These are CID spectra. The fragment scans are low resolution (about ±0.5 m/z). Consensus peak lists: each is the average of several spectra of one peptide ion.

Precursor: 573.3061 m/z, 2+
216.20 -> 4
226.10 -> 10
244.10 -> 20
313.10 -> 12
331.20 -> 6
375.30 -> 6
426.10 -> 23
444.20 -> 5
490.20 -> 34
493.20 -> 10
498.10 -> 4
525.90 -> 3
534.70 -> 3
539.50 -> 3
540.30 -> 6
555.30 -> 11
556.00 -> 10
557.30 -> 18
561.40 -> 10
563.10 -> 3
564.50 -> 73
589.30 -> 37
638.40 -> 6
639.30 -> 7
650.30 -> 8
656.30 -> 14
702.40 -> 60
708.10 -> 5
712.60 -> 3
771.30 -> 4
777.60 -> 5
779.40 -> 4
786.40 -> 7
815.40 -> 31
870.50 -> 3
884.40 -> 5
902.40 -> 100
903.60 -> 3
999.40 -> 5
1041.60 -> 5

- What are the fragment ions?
  375.30 y3 +VEK; 490.20 y4 +D; 589.30 y5 +V; 702.40 y6 +L; 815.40 y7 +L; 902.40 y8 +S; 244.10 b2 +NE; 331.20 b3 +S; 444.20 b4 +L; 557.30 b5 +L; 656.30 b6 +V; 771.30 b7 +D; 870.50 b8 +V; 999.40 b9 +E; 226.10 b2-H2O; 313.10 b3-H2O; 426.10 b4-H2O; 540.30 b5-NH3; 638.40 b6-H2O; 639.30 b6-NH3; 216.20 a2; 564.50 prec-H2O++; 903.60 y8 M+1

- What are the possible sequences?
  - NESLLVDVEK | 99%

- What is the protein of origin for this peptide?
  ER membrane protein complex subunit 3 (SPBC1711.03, Q9P787), residues 242 to 251.

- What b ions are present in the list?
  b2, b3, b4, b5, b6, b7, b8 and b9.

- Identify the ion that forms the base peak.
  At m/z 902.40 the ion is y8, which denotes the last 8 residues (SLLVDVEK), charge 1+.